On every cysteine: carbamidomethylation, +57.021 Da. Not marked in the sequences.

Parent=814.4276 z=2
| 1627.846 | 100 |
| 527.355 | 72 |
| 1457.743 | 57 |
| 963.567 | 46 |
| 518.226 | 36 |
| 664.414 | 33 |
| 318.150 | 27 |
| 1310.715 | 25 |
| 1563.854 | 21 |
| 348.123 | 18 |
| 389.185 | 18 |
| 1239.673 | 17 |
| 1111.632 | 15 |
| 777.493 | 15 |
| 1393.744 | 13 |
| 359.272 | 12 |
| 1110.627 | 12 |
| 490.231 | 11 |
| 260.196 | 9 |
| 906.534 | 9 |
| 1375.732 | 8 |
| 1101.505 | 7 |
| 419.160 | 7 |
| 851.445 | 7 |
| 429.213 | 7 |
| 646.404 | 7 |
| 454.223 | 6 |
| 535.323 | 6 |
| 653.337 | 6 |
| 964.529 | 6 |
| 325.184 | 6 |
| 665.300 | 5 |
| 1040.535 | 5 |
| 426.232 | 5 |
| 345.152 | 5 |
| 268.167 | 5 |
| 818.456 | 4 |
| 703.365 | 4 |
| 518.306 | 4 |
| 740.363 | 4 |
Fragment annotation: 260.196 is y2 +LK; 359.272 is y3 +V; 527.355 is y5 +PA; 664.414 is y6 +H; 777.493 is y7 +I; 906.534 is y8 +E; 963.567 is y9 +G; 1110.627 is y10 +F; 1239.673 is y11 +E; 1310.715 is y12 +A; 1457.743 is y13 +M[Oxidation]; 318.150 is b3 +AVM[Oxidation]; 389.185 is b4 +A; 518.226 is b5 +E; 665.300 is b6 +F; 1101.505 is b10; 1393.744 is y13-64; 325.184 is b4-64; 490.231 is a5; 1627.846 is precursor; 268.167 is int(PAV); 348.123 is int(M[Oxidation]AE); 1111.632 is y10 iso1
Putative peptide: AVM[Oxidation]AEFGEIHPAVLK (prob. 0.99)
Modified residues: oxidation on M3; Formula: C74H118N18O21S; Monoisotopic mass: 1626.8440 Da; Intensity explained: 84%; Cleavages seen: 11 of 14; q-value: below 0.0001; From protein: Phenylalanine--tRNA ligase beta subunit (pheT, Q9A9E5); Protein positions: 657-671; Measured neutral mass: 1626.841 Da; Residues the ladder does not order: A1-V2, P11-A12, L14-K15

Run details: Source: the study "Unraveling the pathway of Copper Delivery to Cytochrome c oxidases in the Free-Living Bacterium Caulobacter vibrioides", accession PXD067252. The specimen is from Caulobacter vibrioides NA1000. Recorded for this sample: strain: NA1000; material: whole cells. The sample was digested using trypsin. MS used: timsTOF Pro.